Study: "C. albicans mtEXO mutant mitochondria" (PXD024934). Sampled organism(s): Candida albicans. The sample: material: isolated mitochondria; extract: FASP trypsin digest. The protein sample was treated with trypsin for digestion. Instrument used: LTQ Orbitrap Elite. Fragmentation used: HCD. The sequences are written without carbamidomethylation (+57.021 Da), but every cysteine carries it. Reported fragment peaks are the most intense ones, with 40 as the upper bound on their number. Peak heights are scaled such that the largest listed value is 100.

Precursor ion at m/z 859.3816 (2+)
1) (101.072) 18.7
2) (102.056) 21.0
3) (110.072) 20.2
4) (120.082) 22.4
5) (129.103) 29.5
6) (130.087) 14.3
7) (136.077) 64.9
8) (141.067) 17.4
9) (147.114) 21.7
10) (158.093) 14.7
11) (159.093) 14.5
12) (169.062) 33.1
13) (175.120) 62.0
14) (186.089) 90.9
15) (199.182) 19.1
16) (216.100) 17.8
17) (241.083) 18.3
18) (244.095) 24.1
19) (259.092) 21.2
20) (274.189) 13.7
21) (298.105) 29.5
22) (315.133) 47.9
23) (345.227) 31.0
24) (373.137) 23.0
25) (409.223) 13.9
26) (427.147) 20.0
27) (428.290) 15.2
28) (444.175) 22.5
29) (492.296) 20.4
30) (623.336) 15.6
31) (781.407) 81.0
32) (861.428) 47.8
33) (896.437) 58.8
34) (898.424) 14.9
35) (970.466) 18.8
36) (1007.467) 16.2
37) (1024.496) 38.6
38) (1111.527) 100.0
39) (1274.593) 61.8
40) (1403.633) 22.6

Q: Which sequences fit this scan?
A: ANEEYSQDGTMFAVR
How sure: 0.99

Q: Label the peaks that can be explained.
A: {"101.072": "immonium Q", "102.056": "immonium E", "120.082": "immonium F", "136.077": "immonium Y", "158.093": "a2", "169.062": "b2-NH3", "175.120": "y1", "186.089": "b2", "216.100": "int(SQ)", "241.083": "int(EE-H2O)", "244.095": "int(NE)", "259.092": "int(EE)", "274.189": "y2", "298.105": "b3-NH3", "315.133": "b3", "345.227": "y3", "373.137": "int(NEE)", "427.147": "b4-NH3", "444.175": "b4", "492.296": "y4", "623.336": "y5", "781.407": "y7", "896.437": "y8", "1007.467": "y9-NH3", "1024.496": "y9", "1111.527": "y10", "1274.593": "y11", "1403.633": "y12"}

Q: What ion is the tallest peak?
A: The peak at m/z 1111.527 is assigned to y10, which represents the last 10 residues (SQDGTMFAVR), charge 1+.